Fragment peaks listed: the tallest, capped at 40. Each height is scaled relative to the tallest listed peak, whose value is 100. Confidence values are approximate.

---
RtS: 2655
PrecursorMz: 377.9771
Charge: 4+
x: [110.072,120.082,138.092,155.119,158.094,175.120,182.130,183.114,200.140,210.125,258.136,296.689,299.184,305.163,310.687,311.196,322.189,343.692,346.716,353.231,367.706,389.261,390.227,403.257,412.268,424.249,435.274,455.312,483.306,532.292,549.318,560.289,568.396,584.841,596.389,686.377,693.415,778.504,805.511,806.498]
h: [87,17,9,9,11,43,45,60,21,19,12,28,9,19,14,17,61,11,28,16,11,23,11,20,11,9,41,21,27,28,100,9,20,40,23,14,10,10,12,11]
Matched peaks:
110.072: immonium H
120.082: immonium F
158.094: y1-NH3
175.120: y1
200.140: a2
210.125: b2-H2O
299.184: AAR internal
305.163: y2-NH3
311.196: b6-H2O²⁺
322.189: y2
343.692: y5²⁺
346.716: b7-H2O²⁺
390.227: y10³⁺
403.257: b8-H2O²⁺
412.268: LAAR internal
435.274: y3
532.292: y4-NH3
549.318: y4
584.841: y10²⁺
686.377: y5
693.415: b7-NH3
805.511: b8-H2O
806.498: b8-NH3
Peptide candidates:
1) QVLAARAIHNIFR (99%)
Chemical formula: C68H113N23O16; Intensity explained: 65%; Backbone bonds with an ion: 6 of 12; From protein: DCC-interacting protein 13-beta (APPL2, Q8NEU8); Residues: 519-531; Observed mass: 1507.879 Da

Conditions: Material from Homo sapiens was analysed. The protease used was trypsin. Fragmentation = HCD.